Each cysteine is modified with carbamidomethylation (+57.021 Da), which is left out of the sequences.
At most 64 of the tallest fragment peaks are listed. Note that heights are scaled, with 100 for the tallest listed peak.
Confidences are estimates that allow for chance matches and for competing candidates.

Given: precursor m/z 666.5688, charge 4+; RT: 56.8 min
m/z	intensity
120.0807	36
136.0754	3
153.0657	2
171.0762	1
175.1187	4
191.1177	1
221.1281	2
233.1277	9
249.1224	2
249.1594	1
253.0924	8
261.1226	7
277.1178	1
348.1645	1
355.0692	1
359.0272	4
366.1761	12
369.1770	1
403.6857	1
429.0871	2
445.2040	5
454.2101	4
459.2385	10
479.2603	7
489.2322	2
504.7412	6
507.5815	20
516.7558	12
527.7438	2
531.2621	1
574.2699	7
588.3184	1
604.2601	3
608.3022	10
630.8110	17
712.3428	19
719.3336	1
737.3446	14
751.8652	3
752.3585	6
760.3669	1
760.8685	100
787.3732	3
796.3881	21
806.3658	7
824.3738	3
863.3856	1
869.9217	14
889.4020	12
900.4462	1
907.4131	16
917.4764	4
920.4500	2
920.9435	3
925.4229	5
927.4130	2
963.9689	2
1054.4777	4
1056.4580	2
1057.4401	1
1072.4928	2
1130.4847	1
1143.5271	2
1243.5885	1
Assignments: imm(F) (120.0807), imm(Y) (136.0754), y1 (175.1187), int. TF-CO (221.1281), int. PY-CO (233.1277), int. TF (249.1224), b2 (253.0924), int. PY (261.1226), b3-H2O (348.1645), b3 (366.1761), b6²⁺ (369.1770), b7-H2O²⁺ (403.6857), b8-H2O²⁺ (454.2101), y7²⁺ (459.2385), b4 (479.2603), int. PYID (489.2322), y12³⁺ (507.5815), y8²⁺ (516.7558), b9-H2O²⁺ (527.7438), y13³⁺ (531.2621), y9²⁺ (574.2699), y4 (588.3184), int. PYIDD (604.2601), b5 (608.3022), y10²⁺ (630.8110), y11²⁺ (712.3428), b6-H2O (719.3336), b6 (737.3446), y12-H2O²⁺ (751.8652), y12-NH3²⁺ (752.3585), y12²⁺ (760.8685), y6-NH3 (787.3732), y13²⁺ (796.3881), b7-H2O (806.3658), b7 (824.3738), y14²⁺ (869.9217), y7-NH3 (900.4462), b8-H2O (907.4131), y7 (917.4764), y15²⁺ (920.4500), y15²⁺ isotope (920.9435), b8 (925.4229), y16²⁺ (963.9689), b9-H2O (1054.4777), b9 (1072.4928), b10 (1143.5271), y10-NH3 (1243.5885)
Proposed peptide: DHLLEESTFAPYIDDLSEEQRR
Confidence: 99%
Elemental formula: C115H175N31O42
Monoisotopic mass: 2662.2511 Da
Precursor mass error: -1.9 ppm
Matched intensity: 90%
Bonds covered: 16 of 21
Residues whose order the peaks leave open: D1-H2, L16-E18, E19-R21

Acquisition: This one is from Homo sapiens. Protease used: trypsin. These are HCD spectra.